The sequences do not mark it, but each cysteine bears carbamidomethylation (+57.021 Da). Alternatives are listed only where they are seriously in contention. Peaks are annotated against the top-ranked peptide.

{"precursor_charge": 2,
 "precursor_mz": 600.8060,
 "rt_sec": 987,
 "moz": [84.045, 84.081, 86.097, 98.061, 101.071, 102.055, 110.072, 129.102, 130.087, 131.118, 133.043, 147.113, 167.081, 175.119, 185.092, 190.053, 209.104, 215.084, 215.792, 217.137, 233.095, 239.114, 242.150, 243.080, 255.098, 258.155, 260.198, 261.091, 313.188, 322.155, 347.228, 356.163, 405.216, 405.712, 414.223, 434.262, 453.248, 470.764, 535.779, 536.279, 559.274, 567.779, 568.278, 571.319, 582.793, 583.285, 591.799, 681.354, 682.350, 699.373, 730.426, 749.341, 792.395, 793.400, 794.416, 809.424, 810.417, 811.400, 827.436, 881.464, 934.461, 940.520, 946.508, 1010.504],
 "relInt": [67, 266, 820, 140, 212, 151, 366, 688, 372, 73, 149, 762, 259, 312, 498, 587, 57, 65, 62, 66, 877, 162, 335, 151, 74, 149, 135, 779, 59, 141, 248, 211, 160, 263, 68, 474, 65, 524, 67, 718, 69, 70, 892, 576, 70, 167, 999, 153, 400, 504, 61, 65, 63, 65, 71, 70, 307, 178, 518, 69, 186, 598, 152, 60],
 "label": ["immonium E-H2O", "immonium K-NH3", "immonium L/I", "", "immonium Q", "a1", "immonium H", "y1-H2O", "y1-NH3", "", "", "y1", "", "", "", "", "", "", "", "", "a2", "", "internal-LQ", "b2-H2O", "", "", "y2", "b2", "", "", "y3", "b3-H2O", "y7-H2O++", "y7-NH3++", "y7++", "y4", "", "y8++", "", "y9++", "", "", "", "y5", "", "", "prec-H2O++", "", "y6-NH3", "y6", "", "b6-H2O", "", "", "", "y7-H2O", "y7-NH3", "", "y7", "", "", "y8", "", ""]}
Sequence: EMLQQHSSLK (99%)
Modifications: none
Share of listed intensity explained: 70%
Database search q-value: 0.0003
Measured neutral mass: 1199.597 Da
Stretches of unproven order: none

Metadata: Recorded for this sample: organism: Frankia alni; strain: ACN14a. Protein digestion was performed with trypsin. The mass spectrometer was Q Exactive HF.